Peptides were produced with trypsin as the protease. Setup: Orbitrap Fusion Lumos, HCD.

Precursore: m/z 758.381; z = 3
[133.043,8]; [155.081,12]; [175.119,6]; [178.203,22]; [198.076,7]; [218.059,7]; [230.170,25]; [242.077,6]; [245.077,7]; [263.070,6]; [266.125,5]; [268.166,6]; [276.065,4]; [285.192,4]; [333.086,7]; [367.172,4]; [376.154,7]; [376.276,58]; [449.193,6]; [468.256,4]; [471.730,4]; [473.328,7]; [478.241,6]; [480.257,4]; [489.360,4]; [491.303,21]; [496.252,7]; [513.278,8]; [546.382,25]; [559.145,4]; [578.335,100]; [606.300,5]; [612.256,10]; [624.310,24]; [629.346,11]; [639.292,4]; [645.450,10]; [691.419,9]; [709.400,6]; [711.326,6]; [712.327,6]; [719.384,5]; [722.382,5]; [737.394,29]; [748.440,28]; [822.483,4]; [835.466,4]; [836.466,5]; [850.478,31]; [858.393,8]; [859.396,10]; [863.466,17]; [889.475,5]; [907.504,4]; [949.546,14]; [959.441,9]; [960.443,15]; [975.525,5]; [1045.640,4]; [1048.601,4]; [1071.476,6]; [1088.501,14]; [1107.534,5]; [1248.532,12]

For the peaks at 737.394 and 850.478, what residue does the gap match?
The gap equals 113.084 and corresponds to leucine or isoleucine (L/I), which has a residue mass of 113.084.

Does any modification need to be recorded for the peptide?
Yes, it is modified: carbamidomethylation on C11 and a TMT 6/10/11-plex tag on K19.

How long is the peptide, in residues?
The peptide has 19 residues.

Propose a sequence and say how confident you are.
GSITHQILVGC(cam)DEDGISDK(tmt)
ID confidence: 99%

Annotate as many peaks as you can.
133.04  imm C(cam)
218.06  GC(cam) internal
230.17  tag ion
245.08  DE internal
266.13  HQ internal
276.07  C(cam)D internal
333.09  GC(cam)D internal
367.17  THQ internal
376.28  y1
468.26  a5
478.24  b5-H2O
480.26  ITHQ internal
491.30  y2
496.25  b5
578.34  y3
606.30  b6-H2O
624.31  b6
691.42  y4
709.40  a7
712.33  y11²⁺
719.38  b7-H2O
737.39  b7
748.44  y5
822.48  a8
850.48  b8
863.47  y6
949.55  b9
1107.53  y8

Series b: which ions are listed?
b5, b6, b7, b8 and b9.

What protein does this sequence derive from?
Interferon-induced protein 44 (Ifi44, Q8BV66), residues 207 to 225.

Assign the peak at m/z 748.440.
For m/z 748.440, the assignment is y5: the last 5 residues (GISDK), charge 1+.

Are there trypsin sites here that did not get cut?
No missed sites.